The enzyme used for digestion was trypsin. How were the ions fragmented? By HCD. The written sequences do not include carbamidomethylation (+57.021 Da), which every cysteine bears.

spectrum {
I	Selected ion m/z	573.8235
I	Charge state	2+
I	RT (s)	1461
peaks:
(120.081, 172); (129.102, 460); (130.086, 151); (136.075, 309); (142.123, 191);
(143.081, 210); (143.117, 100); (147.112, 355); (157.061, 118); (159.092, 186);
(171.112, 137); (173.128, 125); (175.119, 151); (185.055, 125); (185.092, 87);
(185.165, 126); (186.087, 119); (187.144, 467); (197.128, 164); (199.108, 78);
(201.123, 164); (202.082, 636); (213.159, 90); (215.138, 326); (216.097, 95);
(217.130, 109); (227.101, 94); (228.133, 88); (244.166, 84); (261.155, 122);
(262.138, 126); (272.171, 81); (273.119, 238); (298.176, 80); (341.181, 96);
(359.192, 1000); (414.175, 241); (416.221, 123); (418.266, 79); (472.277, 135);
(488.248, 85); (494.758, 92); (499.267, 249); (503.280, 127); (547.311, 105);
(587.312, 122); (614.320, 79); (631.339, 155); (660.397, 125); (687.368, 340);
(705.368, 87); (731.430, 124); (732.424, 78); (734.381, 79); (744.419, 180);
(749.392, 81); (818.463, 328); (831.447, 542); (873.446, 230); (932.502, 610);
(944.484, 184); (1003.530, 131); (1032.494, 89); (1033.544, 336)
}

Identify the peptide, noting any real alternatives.
1. ITTSLQELNK (prob. 0.99)

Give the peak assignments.
- y1, 147.112
- y2, 261.155
- y4, 503.280
- y5, 631.339
- y6, 744.419
- y7, 831.447
- y8, 932.502
- y9, 1033.544
- b2, 215.138
- y1-H2O, 129.102
- y1-NH3, 130.086
- b2-H2O, 197.128
- b3-H2O, 298.176
- a2, 187.144